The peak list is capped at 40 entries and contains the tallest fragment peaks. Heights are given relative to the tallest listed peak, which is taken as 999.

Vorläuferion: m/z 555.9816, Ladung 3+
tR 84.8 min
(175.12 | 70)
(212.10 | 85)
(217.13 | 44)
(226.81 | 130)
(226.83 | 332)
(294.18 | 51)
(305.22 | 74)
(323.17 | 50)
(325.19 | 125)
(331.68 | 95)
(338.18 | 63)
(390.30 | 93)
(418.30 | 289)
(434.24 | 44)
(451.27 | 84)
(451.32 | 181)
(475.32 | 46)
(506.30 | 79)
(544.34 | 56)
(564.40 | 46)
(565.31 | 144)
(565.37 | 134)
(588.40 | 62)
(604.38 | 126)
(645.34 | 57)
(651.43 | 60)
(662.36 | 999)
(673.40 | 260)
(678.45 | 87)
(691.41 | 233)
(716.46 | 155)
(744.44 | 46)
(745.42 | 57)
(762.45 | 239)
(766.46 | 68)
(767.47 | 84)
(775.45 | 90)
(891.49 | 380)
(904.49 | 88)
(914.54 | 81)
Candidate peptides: {"[TMTpro]-LWSAEIPNLYR": 0.50, "[TMTpro]-LWSAEIPNIYR": 0.50}
Observed mass: 1664.923 Da
Ions assigned, assuming the first: y1 (175.12); y2 (338.18); y3 (451.27); y4 (565.31); y5 (662.36); y5²⁺ (331.68); y6 (775.45); y7 (904.49); b1 (418.30); b2 (604.38); b3 (691.41); b4 (762.45); b5 (891.49); y3-NH3 (434.24); y5-NH3 (645.34); y5-NH3²⁺ (323.17); b3-H2O (673.40); b4-H2O (744.44); a1 (390.30); internal PN (212.10); internal IPN (325.19); intact tag (305.22)

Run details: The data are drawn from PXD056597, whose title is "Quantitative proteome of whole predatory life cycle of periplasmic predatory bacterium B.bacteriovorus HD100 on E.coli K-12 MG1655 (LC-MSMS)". The sample was obtained from Bdellovibrio bacteriovorus HD100. Recorded for this sample: strain: HD100 and K-12 MG1655; material: cell pellet; genotype: wild type; medium: Ca/HEPES buffer. Peptides were produced with trypsin as the protease. Measured on Orbitrap Fusion Lumos.